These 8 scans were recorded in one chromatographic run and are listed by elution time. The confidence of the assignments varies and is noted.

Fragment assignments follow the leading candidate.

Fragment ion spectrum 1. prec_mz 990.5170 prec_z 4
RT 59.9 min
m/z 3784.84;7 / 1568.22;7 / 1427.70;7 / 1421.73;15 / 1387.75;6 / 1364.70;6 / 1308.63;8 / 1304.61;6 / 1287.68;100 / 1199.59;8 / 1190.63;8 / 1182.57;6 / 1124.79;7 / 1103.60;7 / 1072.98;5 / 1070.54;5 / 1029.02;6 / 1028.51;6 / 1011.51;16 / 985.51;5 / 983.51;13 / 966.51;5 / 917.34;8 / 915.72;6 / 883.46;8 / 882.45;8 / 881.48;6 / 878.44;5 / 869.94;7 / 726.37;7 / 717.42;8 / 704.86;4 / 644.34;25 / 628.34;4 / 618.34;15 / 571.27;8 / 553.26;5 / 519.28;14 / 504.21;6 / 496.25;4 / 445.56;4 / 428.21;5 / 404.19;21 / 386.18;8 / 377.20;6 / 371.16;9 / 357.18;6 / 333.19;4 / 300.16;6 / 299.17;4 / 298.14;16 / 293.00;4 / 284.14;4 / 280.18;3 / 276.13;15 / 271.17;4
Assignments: y13+ 1287.68, y13++ 644.34, int QFQ 404.19, y6+ 618.34, int QF 276.13, y5+ 519.28, int PSAD 371.16, y7+ 717.42, y12+ 1190.63, int PSADTV 571.27, b16-NH3++ 869.94, y11+ 1103.60, b13+ 1427.70, b3+ 357.18, b4+ 504.21, int IEG 300.16, b16++ 878.44, parent-H2O++++ 985.51, int EGIQ 428.21, int GIQ 299.17
Shortlist:
1. DLQM(ox)SLGFSHPVVIQSIEGIQFQVPSADTVVVSGIDK selected as M+2, probability 0.85
Formula: C176H282N44O57S

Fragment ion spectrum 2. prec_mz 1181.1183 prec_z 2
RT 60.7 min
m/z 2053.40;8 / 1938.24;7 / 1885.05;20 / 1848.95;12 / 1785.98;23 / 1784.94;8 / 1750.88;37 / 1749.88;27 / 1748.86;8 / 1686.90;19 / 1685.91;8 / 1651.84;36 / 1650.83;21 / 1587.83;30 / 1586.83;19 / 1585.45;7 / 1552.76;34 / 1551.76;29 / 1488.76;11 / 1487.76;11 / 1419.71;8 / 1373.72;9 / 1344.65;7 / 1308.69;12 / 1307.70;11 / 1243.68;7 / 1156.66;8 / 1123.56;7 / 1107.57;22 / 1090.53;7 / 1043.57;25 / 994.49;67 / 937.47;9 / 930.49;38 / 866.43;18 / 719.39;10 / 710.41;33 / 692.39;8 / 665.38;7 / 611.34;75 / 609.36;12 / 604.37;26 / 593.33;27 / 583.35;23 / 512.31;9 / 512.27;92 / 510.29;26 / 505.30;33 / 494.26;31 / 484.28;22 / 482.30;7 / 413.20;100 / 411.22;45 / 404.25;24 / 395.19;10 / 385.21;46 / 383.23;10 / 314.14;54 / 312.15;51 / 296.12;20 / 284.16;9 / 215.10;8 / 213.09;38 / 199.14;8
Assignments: b4+ 413.20, b5+ 512.27, b6+ 611.34, y10+ 994.49, b3+ 314.14, int PDV 312.15, a4+ 385.21, int PDVV 411.22, y10-CH4SO+ 930.49, int PD 213.09, y17+ iso1 1750.88, y16+ iso1 1651.84, y15+ iso1 1552.76, b7+ 710.41, y5+ 505.30, b5-H2O+ 494.26, y16-CH4SO+ iso1 1587.83, y15+ 1551.76, b6-H2O+ 593.33, y17+ 1749.88, y6+ 604.37, int PDVVV 510.29, y11-CH4SO+ 1043.57, y4+ 404.25, a6+ 583.35, y11+ 1107.57, a5+ 484.28, y16+ 1650.83, b3-H2O+ 296.12, y16-CH4SO+ 1586.83, y8+ 866.43, y18+ 1848.95, int PDVVVV 609.36, y13+ iso1 1308.69, y13+ 1307.70, y15-CH4SO+ iso1 1488.76, y15-CH4SO+ 1487.76, y7+ 719.39, b4-H2O+ 395.19, y9+ 937.47, y12-CH4SO+ 1156.66, int VV 199.14, y14-NH3+ 1419.71, int DV 215.10, b7-H2O+ 692.39
Shortlist:
1. TPDVVVVVDESLIGAM(ox)DVTSGLK selected as M+1, probability 0.99
Formula: C102H174N24O37S

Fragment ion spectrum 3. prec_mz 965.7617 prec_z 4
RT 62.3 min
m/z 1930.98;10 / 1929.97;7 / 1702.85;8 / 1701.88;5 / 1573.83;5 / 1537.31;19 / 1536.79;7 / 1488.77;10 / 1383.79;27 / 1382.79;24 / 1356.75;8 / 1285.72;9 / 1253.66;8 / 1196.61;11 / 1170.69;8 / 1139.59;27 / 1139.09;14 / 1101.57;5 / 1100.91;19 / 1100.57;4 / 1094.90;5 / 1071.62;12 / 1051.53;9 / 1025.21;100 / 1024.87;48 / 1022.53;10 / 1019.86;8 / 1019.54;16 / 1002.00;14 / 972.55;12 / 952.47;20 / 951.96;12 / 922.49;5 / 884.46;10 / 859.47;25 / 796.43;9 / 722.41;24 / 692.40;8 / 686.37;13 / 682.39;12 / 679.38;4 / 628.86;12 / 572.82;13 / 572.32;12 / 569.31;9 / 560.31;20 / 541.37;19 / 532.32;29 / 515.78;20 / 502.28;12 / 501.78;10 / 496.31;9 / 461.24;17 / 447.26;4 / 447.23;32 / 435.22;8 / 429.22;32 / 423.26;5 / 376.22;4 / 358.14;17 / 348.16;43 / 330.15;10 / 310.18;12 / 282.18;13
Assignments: y27+++ 1025.21, int LSM(ox) 348.16, b4-H2O+ 429.22, b4+ 447.23, a5+ 532.32, y20++ iso1 1139.59, y7+ 859.47, y6+ 722.41, b5+ 560.31, y27++ 1537.31, y29+++ iso1 1100.91, int LSM(ox)L 461.24, y20++ 1139.09, b3-H2O+ 282.18, int PPNFIL 682.39, y8+ 972.55, y2+ 310.18, y9+ 1071.62, y21++ 1196.61, y17+ iso1 1930.98, y26++ 1488.77, int LSM(ox)-H2O 330.15, int PPNFI 569.31, b5-CH4SO+ 496.31, y11+ 1285.72, y12+ 1356.75, y10+ 1170.69, y17+ 1929.97, y24+++ 922.49, y15+ 1701.88, y3+ 423.26, y29+++ 1100.57
Shortlist:
1. VLSM(ox)LPEPPNFILN(deam)PHLLDETDADVVLHGLELYK selected as M+1, probability 0.60
2. VLSM(ox)LPEPPNFILNPHLLDETDADVVLHGLELYK selected as M+2, probability 0.20
3. VLSM(ox)LPEPPN(deam)FILNPHLLDETDADVVLHGLELYK selected as M+1, probability 0.05
The 1 Da shift has two readings: isotope or deamidation.

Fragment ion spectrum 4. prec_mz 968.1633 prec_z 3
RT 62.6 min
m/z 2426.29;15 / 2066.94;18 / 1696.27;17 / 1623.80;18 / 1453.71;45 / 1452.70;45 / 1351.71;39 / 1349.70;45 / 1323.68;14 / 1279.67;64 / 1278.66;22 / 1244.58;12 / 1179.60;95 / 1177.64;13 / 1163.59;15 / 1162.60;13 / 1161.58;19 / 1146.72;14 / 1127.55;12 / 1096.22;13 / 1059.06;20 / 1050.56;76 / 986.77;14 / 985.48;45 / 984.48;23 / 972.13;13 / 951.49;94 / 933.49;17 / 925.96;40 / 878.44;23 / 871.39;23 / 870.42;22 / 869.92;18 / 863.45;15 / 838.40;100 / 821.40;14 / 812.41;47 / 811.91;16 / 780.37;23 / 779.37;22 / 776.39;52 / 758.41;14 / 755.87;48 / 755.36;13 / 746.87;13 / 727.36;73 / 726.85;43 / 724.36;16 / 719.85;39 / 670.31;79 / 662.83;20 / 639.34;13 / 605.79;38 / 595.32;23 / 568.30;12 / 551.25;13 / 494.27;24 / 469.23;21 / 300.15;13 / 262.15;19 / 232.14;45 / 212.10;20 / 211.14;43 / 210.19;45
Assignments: y7+ 838.40, y10+ 1179.60, y8+ 951.49, y9+ 1050.56, b12++ iso1 727.36, y11+ iso1 1279.67, b13++ 776.39, b14++ iso1 812.41, y2+ 232.14, b8+ iso1 985.48, b12+ iso1 1453.71, y12+ 1349.70, b12+ 1452.70, b2+ 211.14, b12++ 726.85, b16++ 925.96, y4+ 494.27, y5+ 595.32, b8+ 984.48, y11+ 1278.66, int EEPL 469.23, y20++ 1161.58, y8-H2O+ 933.49, b14++ 811.91, y6+ 724.36, int EVA 300.15, int PLEEVA 639.34, int PLEEV 568.30
Shortlist:
1. IPPDRFEEPLEEVAVEVLNETYVGR selected as M+2, probability 0.99
Formula: C130H202N32O43

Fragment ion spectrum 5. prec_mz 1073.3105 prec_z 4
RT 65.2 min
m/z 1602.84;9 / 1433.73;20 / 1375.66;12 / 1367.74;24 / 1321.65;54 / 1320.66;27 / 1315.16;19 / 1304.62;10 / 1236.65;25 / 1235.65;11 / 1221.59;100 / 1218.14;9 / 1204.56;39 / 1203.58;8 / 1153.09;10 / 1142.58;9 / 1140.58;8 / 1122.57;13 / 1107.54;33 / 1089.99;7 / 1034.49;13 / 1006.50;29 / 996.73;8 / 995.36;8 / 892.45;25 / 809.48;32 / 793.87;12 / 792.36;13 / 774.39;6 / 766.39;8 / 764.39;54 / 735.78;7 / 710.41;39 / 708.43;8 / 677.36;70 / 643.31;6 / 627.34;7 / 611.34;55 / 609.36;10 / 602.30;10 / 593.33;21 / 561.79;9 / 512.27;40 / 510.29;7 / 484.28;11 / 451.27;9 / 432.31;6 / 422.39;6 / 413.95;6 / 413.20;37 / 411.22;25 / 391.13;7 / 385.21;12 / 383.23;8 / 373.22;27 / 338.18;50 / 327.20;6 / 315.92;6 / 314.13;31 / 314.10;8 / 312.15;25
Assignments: y5+ 677.36, b6+ 611.34, b26++ 1321.65, y6+ 764.39, y2+ 338.18, b5+ 512.27, b7+ 710.41, b4+ 413.20, b8+ 809.48, b3+ 314.13, y8+ 1006.50, b12-H2O+ iso1 1236.65, int PDVV 411.22, int PDV 312.15, y7+ 892.45, b6-H2O+ 593.33, b11-H2O+ 1122.57, a4+ 385.21, a5+ 484.28, b12-H2O+ 1235.65, int PDVVVV 609.36, y3+ 451.27, b11+ 1140.58, int GAM(ox)D 391.13, int PDVVV 510.29, int LVN 327.20
Shortlist:
1. TPDVVVVVDESLIGAM(ox)DVTSGLKENGILLVNSNQSPEIYR selected as M+3, probability 0.60
2. TPDVVVVVDESLIGAM(ox)DVTSGLKEN(deam)GILLVNSNQSPEIYR selected as M+2, probability 0.25
3. TPDVVVVVDESLIGAM(ox)DVTSGLKENGILLVN(deam)SNQSPEIYR selected as M+2, probability 0.05
The 1 Da shift has two readings: isotope or deamidation.

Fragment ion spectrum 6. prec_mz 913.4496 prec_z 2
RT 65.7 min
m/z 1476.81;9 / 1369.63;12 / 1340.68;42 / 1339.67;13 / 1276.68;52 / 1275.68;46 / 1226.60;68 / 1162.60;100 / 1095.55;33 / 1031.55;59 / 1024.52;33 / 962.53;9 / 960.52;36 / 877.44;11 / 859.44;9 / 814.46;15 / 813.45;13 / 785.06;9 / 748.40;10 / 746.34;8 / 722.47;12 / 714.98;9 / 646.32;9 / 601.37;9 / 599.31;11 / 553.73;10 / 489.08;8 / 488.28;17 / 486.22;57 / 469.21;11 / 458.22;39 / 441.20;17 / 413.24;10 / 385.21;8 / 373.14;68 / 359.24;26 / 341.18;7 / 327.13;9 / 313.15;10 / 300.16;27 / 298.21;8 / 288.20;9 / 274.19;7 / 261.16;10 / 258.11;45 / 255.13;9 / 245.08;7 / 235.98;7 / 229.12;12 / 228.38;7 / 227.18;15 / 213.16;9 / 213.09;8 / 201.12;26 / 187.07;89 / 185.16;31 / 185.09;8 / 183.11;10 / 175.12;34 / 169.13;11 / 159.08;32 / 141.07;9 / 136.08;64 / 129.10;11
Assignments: y10-CH4SO+ 1162.60, b2+ 187.07, y10+ 1226.60, b4+ 373.14, y9-CH4SO+ 1031.55, b5+ 486.22, y11-CH4SO+ iso1 1276.68, y11-CH4SO+ 1275.68, b3+ 258.11, y11+ iso1 1340.68, a5+ 458.22, y8-CH4SO+ 960.52, y1+ 175.12, y9+ 1095.55, y8+ 1024.52, a2+ 159.08, int ADI 300.16, y3+ 359.24, y4+ 488.28, y7-CH4SO+ iso1 814.46, y11+ 1339.67, y7-CH4SO+ 813.45, b6+ 599.31, y7+ 877.44, y6+ 748.40, int ADII 413.24, y2+ 288.20, y5+ 601.37, y7-H2O+ 859.44
Shortlist:
1. GEADIIMAFEM(ox)LEALR selected as M+1, probability 0.99
Formula: C79H129N19O26S2

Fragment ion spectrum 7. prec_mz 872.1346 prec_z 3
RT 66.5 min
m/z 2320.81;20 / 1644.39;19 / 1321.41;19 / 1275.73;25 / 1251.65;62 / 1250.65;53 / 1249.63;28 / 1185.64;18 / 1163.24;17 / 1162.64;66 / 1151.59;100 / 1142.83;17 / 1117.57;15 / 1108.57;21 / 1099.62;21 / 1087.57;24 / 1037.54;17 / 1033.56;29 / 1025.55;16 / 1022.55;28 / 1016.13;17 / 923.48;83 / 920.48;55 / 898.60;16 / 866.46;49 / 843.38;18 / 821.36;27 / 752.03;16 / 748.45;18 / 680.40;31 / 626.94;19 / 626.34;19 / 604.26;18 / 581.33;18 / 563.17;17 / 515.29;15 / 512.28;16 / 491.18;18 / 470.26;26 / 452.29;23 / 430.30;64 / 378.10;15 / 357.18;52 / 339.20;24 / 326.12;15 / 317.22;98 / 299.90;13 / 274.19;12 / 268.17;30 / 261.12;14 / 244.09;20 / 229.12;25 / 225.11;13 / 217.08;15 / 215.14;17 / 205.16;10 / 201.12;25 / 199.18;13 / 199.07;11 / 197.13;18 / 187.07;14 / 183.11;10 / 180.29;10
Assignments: b12+ 1151.59, y3+ 317.22, b10+ 923.48, y4+ 430.30, b13+ iso1 1251.65, y8+ 920.48, b13+ 1250.65, b9+ 866.46, b7+ 680.40, int PAV 268.17, y9+ 1033.56, y11+ 1249.63, b11+ 1022.55, int LS 201.12, int EV 229.12, b4+ 339.20, b5+ 452.29, int GEG 244.09, b6+ 581.33, y11-CH4SO+ 1185.64, int LDDM(ox) 491.18, int DDM(ox) 378.10, int SE 217.08, int GE 187.07, int SE-H2O 199.07, int LS-H2O 183.11
Shortlist:
1. APAVLEVGEGVEVLSELDDM(ox)IIAVK selected as M+2, probability 0.98
Formula: C115H194N26O40S

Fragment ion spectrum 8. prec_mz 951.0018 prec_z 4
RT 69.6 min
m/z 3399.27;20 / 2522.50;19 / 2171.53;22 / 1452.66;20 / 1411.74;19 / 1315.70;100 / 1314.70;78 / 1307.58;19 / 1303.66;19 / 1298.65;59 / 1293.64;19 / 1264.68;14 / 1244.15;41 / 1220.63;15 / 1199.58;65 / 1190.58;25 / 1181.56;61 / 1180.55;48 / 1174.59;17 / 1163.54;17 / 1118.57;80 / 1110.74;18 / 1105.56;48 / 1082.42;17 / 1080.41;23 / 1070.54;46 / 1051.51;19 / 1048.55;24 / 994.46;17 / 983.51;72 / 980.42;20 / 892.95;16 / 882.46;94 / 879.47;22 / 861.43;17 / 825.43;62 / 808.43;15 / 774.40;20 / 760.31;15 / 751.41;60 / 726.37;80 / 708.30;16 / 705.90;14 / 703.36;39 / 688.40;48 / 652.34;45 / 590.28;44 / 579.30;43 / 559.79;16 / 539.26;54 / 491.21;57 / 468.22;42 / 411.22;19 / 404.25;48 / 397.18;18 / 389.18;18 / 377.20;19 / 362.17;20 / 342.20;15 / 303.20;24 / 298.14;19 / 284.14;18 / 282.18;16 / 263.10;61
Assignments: b2+ 263.10, b4+ 491.21, y4+ 404.25, y7+ 688.40, y11+ 1105.56, b5+ 590.28, b6+ 703.36, y3+ 303.20, y10+ 1048.55, b3+ 362.17
Shortlist:
1. DFVEVLSSKEPVPGGGGAAALVGAIGMALGNM(ox)VGNLTVGK selected as M+2, probability 0.90
Formula: C166H276N44O53S2

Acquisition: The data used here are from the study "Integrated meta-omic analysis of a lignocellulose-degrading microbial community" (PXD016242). The protease here was trypsin. Setup: Q Exactive, HCD.